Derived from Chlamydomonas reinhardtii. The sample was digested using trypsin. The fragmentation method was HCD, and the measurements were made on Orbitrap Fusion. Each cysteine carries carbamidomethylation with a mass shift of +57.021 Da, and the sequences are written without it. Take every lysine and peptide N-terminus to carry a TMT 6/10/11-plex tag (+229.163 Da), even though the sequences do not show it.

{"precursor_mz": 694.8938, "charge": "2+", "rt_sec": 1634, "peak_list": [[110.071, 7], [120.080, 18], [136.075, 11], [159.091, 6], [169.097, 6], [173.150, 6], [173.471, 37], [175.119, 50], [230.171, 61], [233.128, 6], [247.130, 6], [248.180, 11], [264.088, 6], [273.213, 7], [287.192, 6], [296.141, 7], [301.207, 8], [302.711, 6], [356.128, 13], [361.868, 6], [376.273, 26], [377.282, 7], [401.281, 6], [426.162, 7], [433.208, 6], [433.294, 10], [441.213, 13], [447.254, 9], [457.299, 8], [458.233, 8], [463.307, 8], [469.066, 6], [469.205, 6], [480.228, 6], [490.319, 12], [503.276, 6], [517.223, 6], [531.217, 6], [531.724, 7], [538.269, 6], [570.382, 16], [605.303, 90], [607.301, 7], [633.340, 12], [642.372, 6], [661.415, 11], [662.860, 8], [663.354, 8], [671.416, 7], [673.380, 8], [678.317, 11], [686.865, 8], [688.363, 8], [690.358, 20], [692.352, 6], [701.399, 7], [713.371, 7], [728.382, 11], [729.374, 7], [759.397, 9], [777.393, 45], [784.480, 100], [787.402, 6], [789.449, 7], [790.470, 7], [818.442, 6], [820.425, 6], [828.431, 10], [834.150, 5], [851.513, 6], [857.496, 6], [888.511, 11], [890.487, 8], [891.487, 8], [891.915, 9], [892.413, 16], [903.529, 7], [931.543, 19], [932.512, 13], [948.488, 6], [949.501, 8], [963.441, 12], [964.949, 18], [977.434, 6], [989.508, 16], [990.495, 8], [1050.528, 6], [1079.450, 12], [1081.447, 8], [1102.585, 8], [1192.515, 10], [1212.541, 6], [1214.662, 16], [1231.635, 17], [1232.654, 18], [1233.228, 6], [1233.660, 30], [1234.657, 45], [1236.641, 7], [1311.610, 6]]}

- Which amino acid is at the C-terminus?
  It is arginine (R).

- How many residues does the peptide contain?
  11 residues in total.

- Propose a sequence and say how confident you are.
  GIGLVDFPADR
Confidence: 95%

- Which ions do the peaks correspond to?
  - 175.119: y1
- 458.233: y4
- 605.303: y5
- 989.508: y9
- 1102.585: y10
- 287.192: b1
- 457.299: b3
- 570.382: b4
- 784.480: b6
- 931.543: b7
- 1214.662: b10
- 441.213: y4-NH3
- 120.080: imm F
- 230.171: intact tag

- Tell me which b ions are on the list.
  b1, b3, b4, b6, b7 and b10.

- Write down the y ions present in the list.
  y1, y4, y5, y9 and y10.

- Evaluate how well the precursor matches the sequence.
  The calculated value is m/z 694.8904, and the resulting error is +4.9 ppm.

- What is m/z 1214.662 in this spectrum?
  At m/z 1214.662: b10, corresponding to the first 10 residues (GIGLVDFPAD), charge 1+.